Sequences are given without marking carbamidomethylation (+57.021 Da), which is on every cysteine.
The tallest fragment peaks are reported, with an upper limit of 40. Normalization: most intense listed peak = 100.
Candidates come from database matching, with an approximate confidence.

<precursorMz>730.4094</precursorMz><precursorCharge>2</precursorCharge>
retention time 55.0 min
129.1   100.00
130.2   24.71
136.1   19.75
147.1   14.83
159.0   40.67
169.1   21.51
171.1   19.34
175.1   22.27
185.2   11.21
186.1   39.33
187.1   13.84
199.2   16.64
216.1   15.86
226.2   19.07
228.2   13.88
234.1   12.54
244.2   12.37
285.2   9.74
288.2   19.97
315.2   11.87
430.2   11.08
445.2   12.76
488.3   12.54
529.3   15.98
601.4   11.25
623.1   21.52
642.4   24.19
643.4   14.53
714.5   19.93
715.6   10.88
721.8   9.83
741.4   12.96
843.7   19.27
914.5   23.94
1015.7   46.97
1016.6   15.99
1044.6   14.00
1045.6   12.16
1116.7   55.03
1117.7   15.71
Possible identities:
- TNKTTAELLAELR, 99%
PTMs: none | Elemental formula: C62H110N18O22 | Theoretical neutral mass: 1458.8042 Da | Error: +0.0 ppm | Explained intensity: 44% | Bond coverage: 10 of 12 | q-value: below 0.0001 | Organism: Mycolicibacterium smegmatis | Measured neutral mass: 1458.804 Da | Residues whose order the peaks leave open: T1-N2, A10-E11
Annotation: 1116.7: y10, 1015.7: y9, 914.5: y8, 175.1: y1, 623.1: y11++, 288.2: y2, 714.5: y6, 843.7: y7, 199.2: b2-NH3, 1016.6: y9 M+1, 529.3: b5-NH3, 216.1: b2, 1117.7: y10 M+1, 445.2: b4, 488.3: y4, 601.4: y5, 715.6: y6 M+1, 721.8: prec-H2O++

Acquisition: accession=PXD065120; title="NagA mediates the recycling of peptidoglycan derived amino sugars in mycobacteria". The sample was prepared from Mycolicibacterium smegmatis. The sample was digested using trypsin. The mass spectrometer was Orbitrap Fusion. The fragment scans are low resolution (about ±0.5 m/z).